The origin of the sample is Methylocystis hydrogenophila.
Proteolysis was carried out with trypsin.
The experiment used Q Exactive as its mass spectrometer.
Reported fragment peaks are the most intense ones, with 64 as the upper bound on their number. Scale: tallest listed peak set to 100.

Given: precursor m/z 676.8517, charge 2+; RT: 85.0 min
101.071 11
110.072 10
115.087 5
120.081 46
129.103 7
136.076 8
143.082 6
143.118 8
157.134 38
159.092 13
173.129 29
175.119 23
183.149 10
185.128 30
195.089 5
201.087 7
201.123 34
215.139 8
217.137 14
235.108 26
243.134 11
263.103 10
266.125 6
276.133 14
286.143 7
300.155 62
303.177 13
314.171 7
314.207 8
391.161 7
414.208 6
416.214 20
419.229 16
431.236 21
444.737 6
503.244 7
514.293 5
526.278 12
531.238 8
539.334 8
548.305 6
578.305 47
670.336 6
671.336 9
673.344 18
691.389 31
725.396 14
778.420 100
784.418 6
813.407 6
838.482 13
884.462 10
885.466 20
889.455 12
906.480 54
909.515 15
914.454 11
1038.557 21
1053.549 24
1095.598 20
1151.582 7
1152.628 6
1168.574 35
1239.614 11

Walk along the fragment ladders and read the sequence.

The precursor m/z of 676.8517 at charge 2+ translates to a neutral mass of 1351.689 Da.

y ladder, starting at 19.018 for water plus a proton, read from the C-terminus:
y1 175.119: +156.101 = R
y2 303.177: +128.058 = Q
y3 431.236: +128.059 = Q
y4 578.305: +147.069 = F
y5 691.389: +113.084 = L/I
y6 778.420: +87.031 = S
y7 906.480: +128.060 = Q
y8 1053.549: +147.069 = F
y9 1168.574: +115.025 = D
y10 1239.614: +71.040 = A
Delta mass, final y ion to intact peptide (MH+): 113.08 = L/I

The b-ion series, read from the N-terminus, with a start of 1.007 (one proton):
b2 185.128: +184.121 = a gap that fits A + L/I (order open)
b3 300.155: +115.027 = D

matched_peptide = LADFQSLFQQR; calculated_mass = 1351.688 Da. Telling L from I takes more than these masses.

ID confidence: confident, 99%
Peak labels: 778.420: y6 | 300.155: b3 | 906.480: y7 | 578.305: y4 | 120.081: Imm-F | 157.134: a2 | 1168.574: y9 | 201.123: int(SL) | 691.389: y5 | 185.128: b2 | 173.129: int(SL-CO) | 235.108: int(DF-CO) | 1053.549: y8 | 175.119: y1 | 431.236: y3 | 276.133: int(FQ) | 303.177: y2 | 889.455: y7-NH3 | 1239.614: y10 | 101.071: Imm-Q | 263.103: int(DF) | 391.161: int(DFQ) | 444.737: y7-H2O++ | 414.208: y3-NH3